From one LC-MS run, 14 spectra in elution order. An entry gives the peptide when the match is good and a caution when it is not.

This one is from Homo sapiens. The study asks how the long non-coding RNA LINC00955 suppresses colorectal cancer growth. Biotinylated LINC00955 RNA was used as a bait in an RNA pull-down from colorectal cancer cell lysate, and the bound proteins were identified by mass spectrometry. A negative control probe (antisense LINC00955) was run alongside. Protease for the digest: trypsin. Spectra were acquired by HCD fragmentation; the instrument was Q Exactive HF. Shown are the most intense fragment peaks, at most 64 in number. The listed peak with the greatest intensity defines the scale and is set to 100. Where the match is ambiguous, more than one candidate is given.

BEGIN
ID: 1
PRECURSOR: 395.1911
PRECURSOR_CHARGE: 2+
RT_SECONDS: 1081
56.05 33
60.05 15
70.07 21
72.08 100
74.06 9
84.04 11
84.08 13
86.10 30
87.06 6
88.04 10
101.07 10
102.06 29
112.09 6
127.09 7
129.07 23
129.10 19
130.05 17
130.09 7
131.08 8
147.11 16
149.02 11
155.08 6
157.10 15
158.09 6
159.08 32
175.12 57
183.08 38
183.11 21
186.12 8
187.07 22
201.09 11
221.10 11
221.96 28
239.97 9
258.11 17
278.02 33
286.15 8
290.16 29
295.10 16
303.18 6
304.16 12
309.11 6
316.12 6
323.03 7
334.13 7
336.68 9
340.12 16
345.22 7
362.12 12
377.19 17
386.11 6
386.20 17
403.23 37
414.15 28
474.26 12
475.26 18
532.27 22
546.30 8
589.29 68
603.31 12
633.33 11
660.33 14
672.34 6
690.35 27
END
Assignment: (+42.01)-SAGEVER [firm, 99%]
Interpreted peaks: 175.12: y1 | 304.16: y2 | 403.23: y3 | 532.27: y4 | 589.29: y5 | 660.33: y6 | 130.05: b1 | 201.09: b2 | 258.11: b3 | 158.09: y1-17 | 286.15: y2-18 | 386.20: y3-17 | 183.08: b2-18 | 102.06: a1 | 60.05: immonium S | 72.08: immonium V | 84.04: immonium E-18 | 112.09: immonium R-17

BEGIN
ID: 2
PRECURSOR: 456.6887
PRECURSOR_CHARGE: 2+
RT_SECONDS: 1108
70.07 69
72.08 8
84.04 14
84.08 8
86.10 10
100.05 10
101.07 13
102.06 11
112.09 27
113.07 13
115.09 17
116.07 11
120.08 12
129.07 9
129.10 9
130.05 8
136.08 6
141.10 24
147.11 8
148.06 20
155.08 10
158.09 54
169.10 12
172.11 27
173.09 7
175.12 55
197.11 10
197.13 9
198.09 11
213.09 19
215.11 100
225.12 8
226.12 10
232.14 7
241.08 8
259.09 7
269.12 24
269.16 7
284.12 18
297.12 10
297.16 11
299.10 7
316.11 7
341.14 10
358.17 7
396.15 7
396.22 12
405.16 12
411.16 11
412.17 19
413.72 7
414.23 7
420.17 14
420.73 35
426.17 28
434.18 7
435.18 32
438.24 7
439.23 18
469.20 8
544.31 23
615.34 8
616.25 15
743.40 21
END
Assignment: (-17.03)-QGGAPDAGQE [tentative, 60%]
Interpreted peaks: 148.06: y1 | 616.25: y6 | 297.12: b4 | 130.05: y1-18 | 259.09: y2-17 | 316.11: y3-17 | 84.04: a1 | 198.09: a3 | 269.12: a4 | 70.07: immonium P | 101.07: immonium Q | 102.06: immonium E
Probable co-eluting peptide: APGAAPSAAAK (2+), giving 147.11: y1 | 169.10: b2 | 226.12: b3 | 297.16: b4 | 544.31: y6 | 743.40: y9

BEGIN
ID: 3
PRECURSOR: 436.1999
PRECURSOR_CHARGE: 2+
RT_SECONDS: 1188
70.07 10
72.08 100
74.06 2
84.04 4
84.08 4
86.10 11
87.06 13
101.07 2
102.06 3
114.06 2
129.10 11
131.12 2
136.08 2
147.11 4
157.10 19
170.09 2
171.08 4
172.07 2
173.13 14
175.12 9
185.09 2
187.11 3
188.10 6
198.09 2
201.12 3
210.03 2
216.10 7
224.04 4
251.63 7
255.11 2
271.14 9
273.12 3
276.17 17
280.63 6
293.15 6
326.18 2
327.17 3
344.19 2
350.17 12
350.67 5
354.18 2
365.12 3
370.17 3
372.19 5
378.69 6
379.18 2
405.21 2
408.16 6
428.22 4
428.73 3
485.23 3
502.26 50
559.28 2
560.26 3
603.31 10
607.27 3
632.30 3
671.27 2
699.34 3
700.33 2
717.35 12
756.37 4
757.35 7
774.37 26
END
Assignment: SLM(+15.99)ETM(+15.99)K [good, 85%]
Interpreted peaks: 147.11: y1 | 671.27: y5 | 201.12: b2 | 129.10: y1-18 | 607.27: y5-64 | 173.13: a2 | 74.06: immonium T | 84.04: immonium E-18 | 84.08: immonium K-17 | 86.10: immonium L/I | 102.06: immonium E

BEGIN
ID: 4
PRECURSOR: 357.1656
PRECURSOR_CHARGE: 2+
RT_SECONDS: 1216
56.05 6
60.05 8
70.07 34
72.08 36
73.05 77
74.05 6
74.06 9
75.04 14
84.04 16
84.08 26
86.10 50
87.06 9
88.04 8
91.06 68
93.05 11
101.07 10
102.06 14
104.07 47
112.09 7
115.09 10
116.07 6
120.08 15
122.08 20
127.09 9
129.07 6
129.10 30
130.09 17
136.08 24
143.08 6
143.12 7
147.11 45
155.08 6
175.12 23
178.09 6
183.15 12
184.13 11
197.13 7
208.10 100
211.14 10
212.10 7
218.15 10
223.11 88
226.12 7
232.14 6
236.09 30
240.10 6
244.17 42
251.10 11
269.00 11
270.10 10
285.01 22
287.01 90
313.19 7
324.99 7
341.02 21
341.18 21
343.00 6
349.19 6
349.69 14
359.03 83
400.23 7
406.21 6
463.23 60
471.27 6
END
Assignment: SYGSGSR [good, 95%]
Interpreted peaks: 175.12: y1 | 406.21: y4 | 463.23: y5 | 251.10: b2 | 60.05: a1 | 223.11: a2 | 112.09: immonium R-17 | 136.08: immonium Y

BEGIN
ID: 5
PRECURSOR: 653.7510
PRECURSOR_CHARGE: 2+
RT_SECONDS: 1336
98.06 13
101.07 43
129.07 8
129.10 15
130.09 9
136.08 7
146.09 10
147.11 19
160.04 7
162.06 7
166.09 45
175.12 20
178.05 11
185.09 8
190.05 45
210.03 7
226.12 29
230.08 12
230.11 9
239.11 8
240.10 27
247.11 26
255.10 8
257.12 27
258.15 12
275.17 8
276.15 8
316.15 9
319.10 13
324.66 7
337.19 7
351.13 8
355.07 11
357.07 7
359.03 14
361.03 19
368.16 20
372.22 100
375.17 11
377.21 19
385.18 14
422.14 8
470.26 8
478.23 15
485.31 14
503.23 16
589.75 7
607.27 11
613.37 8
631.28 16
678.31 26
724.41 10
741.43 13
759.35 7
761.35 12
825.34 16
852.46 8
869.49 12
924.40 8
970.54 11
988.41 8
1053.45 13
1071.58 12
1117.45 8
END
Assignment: (+42.01)-M(+15.99)EYM(+15.99)AESTDR [firm, 99%]
Interpreted peaks: 175.12: y1 | 478.23: y4 | 607.27: y5 | 678.31: y6 | 825.34: y7 | 988.41: y8 | 1117.45: y9 | 190.05: b1 | 319.10: b2 | 761.35: y7-64 | 924.40: y8-64 | 1053.45: y9-64 | 255.10: b2-64 | 162.06: a1 | 136.08: immonium Y
Probable co-eluting peptide: VM(+15.99)QQQQQTTQQQLPQK (3+), giving 147.11: y1 | 247.11: b2 | 275.17: y2 | 372.22: y3 | 375.17: b3 | 485.31: y4 | 503.23: b4 | 613.37: y5 | 631.28: b5 | 741.43: y6 | 759.35: b6 | 869.49: y7 | 1071.58: y9

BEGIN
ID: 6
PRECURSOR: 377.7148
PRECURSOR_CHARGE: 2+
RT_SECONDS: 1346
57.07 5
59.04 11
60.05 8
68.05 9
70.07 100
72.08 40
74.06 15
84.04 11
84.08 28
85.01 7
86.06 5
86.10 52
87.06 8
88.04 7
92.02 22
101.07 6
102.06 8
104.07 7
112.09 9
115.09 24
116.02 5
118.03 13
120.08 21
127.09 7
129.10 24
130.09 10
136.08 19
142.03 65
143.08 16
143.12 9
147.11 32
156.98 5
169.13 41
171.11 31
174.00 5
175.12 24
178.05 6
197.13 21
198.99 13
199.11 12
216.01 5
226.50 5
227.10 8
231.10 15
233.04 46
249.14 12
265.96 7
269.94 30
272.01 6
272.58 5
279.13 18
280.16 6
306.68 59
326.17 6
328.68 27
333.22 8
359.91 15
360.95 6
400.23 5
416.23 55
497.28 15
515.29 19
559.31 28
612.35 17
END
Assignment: AAPVSGPR [good, 95%]
Interpreted peaks: 175.12: y1 | 416.23: y4 | 515.29: y5 | 612.35: y6 | 306.68: y6(2+) | 143.08: b2 | 497.28: y5-18 | 249.14: y5-18(2+) | 115.09: a2 | 60.05: immonium S | 70.07: immonium P | 72.08: immonium V | 112.09: immonium R-17

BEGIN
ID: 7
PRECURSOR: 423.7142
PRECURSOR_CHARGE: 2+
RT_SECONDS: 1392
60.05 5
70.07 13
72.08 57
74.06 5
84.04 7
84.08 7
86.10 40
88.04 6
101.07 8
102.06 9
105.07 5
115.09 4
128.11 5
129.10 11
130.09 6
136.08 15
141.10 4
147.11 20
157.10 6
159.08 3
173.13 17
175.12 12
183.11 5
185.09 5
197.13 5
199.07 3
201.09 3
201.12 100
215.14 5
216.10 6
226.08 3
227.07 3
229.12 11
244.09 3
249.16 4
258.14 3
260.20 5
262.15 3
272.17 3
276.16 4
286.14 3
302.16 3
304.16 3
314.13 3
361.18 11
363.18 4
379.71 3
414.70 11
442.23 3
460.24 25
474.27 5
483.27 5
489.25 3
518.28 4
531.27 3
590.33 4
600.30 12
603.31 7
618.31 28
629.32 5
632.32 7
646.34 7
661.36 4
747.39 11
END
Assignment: DLGTPSEK [firm, 99%]
Interpreted peaks: 147.11: y1 | 276.16: y2 | 363.18: y3 | 460.24: y4 | 618.31: y6 | 229.12: b2 | 286.14: b3 | 129.10: y1-18 | 130.09: y1-17 | 442.23: y4-18 | 600.30: y6-18 | 88.04: a1 | 201.12: a2 | 258.14: a3 | 157.10: internal PS-28 | 159.08: internal GT | 185.09: internal PS | 314.13: internal PSE | 60.05: immonium S | 70.07: immonium P | 74.06: immonium T | 84.04: immonium E-18 | 84.08: immonium K-17 | 86.10: immonium L/I | 102.06: immonium E

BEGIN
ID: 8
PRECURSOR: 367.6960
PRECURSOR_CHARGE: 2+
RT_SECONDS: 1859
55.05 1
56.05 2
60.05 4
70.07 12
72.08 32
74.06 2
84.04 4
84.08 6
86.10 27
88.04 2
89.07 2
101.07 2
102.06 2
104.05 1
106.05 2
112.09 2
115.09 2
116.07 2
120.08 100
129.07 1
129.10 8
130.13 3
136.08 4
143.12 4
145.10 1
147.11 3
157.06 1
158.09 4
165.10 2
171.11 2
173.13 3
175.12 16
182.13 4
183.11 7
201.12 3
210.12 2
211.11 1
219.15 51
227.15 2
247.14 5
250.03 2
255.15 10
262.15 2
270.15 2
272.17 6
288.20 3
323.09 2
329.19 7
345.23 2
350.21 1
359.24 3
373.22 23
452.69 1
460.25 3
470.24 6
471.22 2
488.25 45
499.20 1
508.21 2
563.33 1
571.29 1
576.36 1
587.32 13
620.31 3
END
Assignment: unknown

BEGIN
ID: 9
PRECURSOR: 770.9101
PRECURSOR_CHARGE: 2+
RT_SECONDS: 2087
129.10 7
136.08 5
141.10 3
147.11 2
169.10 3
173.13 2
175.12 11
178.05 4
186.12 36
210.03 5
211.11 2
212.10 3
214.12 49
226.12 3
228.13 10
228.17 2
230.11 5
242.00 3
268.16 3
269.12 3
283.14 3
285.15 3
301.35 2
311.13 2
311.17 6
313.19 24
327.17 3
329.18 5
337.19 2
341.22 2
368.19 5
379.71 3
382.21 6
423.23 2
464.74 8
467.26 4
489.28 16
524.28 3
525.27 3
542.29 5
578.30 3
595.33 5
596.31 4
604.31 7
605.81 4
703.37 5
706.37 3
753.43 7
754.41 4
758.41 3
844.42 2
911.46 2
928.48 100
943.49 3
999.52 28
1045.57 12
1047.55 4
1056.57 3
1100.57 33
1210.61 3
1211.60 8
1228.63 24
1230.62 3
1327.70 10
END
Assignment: not identified

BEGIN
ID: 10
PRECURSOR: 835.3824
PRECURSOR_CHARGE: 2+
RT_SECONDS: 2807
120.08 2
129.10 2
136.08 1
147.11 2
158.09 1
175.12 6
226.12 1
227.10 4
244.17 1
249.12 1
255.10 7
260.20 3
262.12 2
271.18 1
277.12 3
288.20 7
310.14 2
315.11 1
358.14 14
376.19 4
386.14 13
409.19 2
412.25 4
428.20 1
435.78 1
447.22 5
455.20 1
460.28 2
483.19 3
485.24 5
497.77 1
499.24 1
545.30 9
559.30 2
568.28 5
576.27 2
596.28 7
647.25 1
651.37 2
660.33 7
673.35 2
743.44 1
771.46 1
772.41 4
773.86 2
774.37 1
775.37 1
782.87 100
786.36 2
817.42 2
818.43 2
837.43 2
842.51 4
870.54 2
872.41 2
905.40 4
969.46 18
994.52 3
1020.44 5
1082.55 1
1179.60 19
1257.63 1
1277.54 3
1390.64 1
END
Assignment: unidentified

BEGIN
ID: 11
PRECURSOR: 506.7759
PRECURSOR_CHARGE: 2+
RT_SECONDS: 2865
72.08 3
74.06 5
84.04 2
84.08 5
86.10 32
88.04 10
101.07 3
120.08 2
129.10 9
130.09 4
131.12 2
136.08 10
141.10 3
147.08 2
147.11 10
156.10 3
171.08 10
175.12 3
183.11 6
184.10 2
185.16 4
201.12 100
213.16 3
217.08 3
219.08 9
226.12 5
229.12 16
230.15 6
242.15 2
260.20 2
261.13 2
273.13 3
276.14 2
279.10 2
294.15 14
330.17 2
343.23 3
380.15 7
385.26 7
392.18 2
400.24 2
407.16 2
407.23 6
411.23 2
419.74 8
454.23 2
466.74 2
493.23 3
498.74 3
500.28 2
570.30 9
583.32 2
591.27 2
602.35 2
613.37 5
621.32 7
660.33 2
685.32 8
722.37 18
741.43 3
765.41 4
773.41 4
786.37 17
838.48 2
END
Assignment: SSPQLDPLR [firm, 99%]
Interpreted peaks: 175.12: y1 | 385.26: y3 | 500.28: y4 | 613.37: y5 | 741.43: y6 | 838.48: y7 | 419.74: y7(2+) | 411.23: y7-17(2+) | 147.08: a2 | 84.04: immonium Q-17 | 86.10: immonium L/I | 88.04: immonium D | 101.07: immonium Q

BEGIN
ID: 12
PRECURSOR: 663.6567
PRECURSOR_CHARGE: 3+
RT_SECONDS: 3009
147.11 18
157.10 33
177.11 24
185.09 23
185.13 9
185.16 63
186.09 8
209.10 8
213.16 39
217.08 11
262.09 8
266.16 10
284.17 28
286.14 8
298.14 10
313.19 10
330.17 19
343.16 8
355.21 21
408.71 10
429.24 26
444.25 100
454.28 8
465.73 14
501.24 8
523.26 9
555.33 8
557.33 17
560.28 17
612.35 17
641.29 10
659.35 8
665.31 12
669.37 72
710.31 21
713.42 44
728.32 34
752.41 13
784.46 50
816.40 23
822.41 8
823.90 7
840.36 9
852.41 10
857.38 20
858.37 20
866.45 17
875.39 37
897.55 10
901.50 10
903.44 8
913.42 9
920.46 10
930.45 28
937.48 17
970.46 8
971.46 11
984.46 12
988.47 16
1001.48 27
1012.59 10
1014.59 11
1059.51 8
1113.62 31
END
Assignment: SPTGPSNSFLANM(+15.99)GGTVAHK [firm, 98%]
Interpreted peaks: 147.11: y1 | 284.17: y2 | 355.21: y3 | 454.28: y4 | 555.33: y5 | 612.35: y6 | 669.37: y7 | 816.40: y8 | 408.71: y8(2+) | 930.45: y9 | 465.73: y9(2+) | 1001.48: y10 | 501.24: y10(2+) | 823.90: y16(2+) | 852.41: y17(2+) | 185.09: b2 | 286.14: b3 | 343.16: b4 | 641.29: b7 | 728.32: b8 | 875.39: b9 | 988.47: b10 | 1059.51: b11 | 266.16: y2-18 | 752.41: y8-64 | 866.45: y9-64 | 913.42: y9-17 | 937.48: y10-64 | 984.46: y10-17 | 710.31: b8-18 | 857.38: b9-18 | 970.46: b10-18 | 157.10: a2 | 185.13: internal LA | 186.09: internal AN | 209.10: internal AH | 262.09: internal NM(+15.99)

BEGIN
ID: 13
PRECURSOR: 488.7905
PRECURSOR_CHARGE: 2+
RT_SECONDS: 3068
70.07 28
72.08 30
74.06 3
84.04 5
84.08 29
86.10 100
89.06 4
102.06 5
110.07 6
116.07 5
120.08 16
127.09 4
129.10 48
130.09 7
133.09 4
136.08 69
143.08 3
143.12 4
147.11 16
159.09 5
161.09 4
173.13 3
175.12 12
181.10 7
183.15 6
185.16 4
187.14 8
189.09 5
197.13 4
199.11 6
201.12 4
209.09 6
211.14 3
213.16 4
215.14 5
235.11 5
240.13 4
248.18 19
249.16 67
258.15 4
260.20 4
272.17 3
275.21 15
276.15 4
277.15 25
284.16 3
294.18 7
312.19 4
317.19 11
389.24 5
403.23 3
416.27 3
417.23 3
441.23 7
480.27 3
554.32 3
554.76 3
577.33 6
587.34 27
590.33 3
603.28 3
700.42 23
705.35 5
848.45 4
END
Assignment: YILPTLEK [firm, 98%]
Interpreted peaks: 147.11: y1 | 276.15: y2 | 389.24: y3 | 587.34: y5 | 700.42: y6 | 277.15: b2 | 129.10: y1-18 | 130.09: y1-17 | 258.15: y2-18 | 249.16: a2 | 480.27: parent-17(2+) | 181.10: internal PT-18 | 183.15: internal LP-28 | 187.14: internal TL-28 | 197.13: internal TL-18 | 199.11: internal PT | 211.14: internal LP | 215.14: internal TL | 294.18: internal LPT-18 | 312.19: internal LPT | 441.23: internal PTLE | 70.07: immonium P | 74.06: immonium T | 84.04: immonium E-18 | 84.08: immonium K-17 | 86.10: immonium L/I | 102.06: immonium E | 136.08: immonium Y

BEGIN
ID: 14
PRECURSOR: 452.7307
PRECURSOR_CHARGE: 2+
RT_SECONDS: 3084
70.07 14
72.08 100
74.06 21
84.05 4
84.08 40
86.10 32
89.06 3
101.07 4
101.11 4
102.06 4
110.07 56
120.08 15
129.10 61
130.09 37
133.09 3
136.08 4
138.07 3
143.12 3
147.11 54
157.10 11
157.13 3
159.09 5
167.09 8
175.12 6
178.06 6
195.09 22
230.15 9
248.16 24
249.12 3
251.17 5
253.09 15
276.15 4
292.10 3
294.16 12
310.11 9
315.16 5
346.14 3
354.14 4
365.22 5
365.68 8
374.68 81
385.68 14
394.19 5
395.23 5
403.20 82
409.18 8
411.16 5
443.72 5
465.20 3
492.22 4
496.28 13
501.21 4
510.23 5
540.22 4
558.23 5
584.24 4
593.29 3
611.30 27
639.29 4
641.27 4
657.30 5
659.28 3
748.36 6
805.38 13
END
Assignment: no confident match